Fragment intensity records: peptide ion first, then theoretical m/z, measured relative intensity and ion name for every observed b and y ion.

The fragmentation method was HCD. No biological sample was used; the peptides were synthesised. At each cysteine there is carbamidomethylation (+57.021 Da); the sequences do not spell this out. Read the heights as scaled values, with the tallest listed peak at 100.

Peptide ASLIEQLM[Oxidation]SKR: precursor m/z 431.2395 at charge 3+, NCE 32
159.076 : 52 (b2)
175.119 : 65 (y1)
269.144 : 5 (y4^2)
272.160 : 9 (b3)
303.214 : 11 (y2)
325.686 : 14 (y5^2)
385.245 : 6 (b4)
389.716 : 26 (y6^2)
390.246 : 42 (y3)
454.237 : 82 (y7^2)
510.779 : 100 (y8^2)
537.281 : 48 (y4)
567.321 : 20 (y9^2)
610.837 : 10 (y10^2)
650.365 : 64 (y5)
778.424 : 64 (y6)
907.467 : 84 (y7)
1020.551 : 12 (y8)

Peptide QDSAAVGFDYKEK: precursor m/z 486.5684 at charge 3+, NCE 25
147.113 : 7 (y1)
244.093 : 7 (b2)
276.155 : 2 (y2)
284.160 : 8 (y4^2)
331.125 : 1 (b3)
341.674 : 5 (y5^2)
404.250 : 4 (y3)
415.208 : 16 (y6^2)
443.719 : 100 (y7^2)
473.199 : 13 (b5)
493.253 : 60 (y8^2)
528.772 : 75 (y9^2)
564.290 : 21 (y10^2)
567.314 : 16 (y4)
572.267 : 2 (b6)
607.806 : 30 (y11^2)
629.289 : 6 (b7)
656.296 : 4 (b12^2)
665.320 : 17 (y12^2)
682.341 : 34 (y5)
829.409 : 16 (y6)
886.430 : 69 (y7)
985.499 : 7 (y8)
1056.536 : 2 (y9)

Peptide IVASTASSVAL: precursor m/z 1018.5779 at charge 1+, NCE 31
203.139 : 10 (y2)
213.160 : 68 (b2)
284.197 : 100 (b3)
371.229 : 45 (b4)
472.277 : 35 (b5)
543.314 : 92 (b6)
630.346 : 33 (b7)
717.378 : 25 (b8)
816.446 : 13 (b9)

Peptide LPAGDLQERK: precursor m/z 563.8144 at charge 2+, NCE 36
147.113 : 11 (y1)
211.144 : 14 (b2)
282.181 : 2 (b3)
303.214 : 7 (y2)
423.227 : 8 (y7^2)
432.257 : 2 (y3)
454.230 : 2 (b5)
458.746 : 13 (y8^2)
507.272 : 100 (y9^2)
560.315 : 9 (y4)
673.399 : 29 (y5)
845.448 : 64 (y7)
916.485 : 91 (y8)
1013.537 : 22 (y9)

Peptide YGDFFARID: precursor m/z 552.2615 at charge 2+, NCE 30
134.045 : 5 (y1)
221.092 : 41 (b2)
247.129 : 2 (y2)
311.171 : 2 (y5^2)
336.119 : 81 (b3)
384.706 : 3 (y6^2)
403.230 : 14 (y3)
429.201 : 5 (b7^2)
474.267 : 58 (y4)
483.187 : 5 (b4)
621.336 : 95 (y5)
768.404 : 64 (y6)
883.431 : 65 (y7)
940.452 : 100 (y8)